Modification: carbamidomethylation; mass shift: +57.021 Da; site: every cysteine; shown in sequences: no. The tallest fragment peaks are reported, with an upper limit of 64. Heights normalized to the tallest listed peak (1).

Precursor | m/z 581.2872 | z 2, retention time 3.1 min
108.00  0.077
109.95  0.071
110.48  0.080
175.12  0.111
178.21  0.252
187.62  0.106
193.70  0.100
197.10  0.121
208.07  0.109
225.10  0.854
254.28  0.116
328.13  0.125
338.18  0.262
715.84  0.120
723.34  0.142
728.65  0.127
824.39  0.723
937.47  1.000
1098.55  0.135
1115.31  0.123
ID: SHLTQEYQR
How sure: secure, 98%
Modifications: none | Formula: C49H76N16O17 | Mass error: +2.1 ppm | Matched intensity: 68% | Observed mass: 1160.560 Da | Order not fixed by the main ion series: S1-H2, Q5-Q8
Fragment matches: y1 (175.12), y5 (723.34), y6 (824.39), y7 (937.47), b2 (225.10), b3 (338.18), a2 (197.10)

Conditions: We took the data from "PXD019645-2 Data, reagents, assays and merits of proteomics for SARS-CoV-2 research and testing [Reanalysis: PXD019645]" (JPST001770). Peptides were produced with trypsin as the protease. Spectra were acquired on Orbitrap Fusion Lumos.